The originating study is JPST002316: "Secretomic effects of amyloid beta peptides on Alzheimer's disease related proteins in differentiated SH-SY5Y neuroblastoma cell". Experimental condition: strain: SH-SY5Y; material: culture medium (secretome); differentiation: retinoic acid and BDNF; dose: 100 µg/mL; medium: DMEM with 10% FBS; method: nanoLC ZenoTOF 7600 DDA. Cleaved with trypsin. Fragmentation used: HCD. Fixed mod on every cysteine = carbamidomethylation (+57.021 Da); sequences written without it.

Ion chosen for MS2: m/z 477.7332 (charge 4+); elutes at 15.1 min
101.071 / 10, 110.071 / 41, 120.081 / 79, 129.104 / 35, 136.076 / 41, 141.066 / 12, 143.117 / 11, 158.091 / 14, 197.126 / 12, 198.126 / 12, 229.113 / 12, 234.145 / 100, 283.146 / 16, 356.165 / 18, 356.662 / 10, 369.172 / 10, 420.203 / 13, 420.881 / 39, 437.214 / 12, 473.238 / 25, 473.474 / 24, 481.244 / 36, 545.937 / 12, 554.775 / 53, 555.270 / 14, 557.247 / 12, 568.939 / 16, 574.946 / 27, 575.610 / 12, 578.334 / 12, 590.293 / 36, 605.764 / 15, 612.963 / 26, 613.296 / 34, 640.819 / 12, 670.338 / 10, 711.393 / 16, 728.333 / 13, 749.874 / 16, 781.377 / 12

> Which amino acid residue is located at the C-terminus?
Lysine, symbol K.

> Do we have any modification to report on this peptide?
No, none to report.

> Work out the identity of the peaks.
234.15: y2 +SK; 420.20: y4 +AD; 481.24: y8++; 554.78: y9++ +F; 590.29: y10++ +A; 640.82: y11++ +T; 749.87: y13++ +FA; 545.94: y14+++ +H; 574.95: y15+++ +S; 612.96: y16+++ +N; 557.25: b5; 129.10: y1-H2O; 781.38: y7-NH3; 356.17: b7-H2O++; 356.66: b7-NH3++; 158.09: a2; 473.47: p-NH3++++; 437.21: int HLAD; 101.07: Imm-Q; 110.07: Imm-H; 120.08: Imm-F; 136.08: Imm-Y; 613.30: y16+++ isotope

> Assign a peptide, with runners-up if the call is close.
{"ANSHFATAFYQHLADSK": "confident, 99%"}

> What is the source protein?
Antithrombin-III (SERPINC1, P41361, Bos taurus), residues 87 to 103.

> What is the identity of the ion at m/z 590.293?
The peak at m/z 590.293 comes from y10++, that is, the last 10 residues (AFYQHLADSK), charge 2+.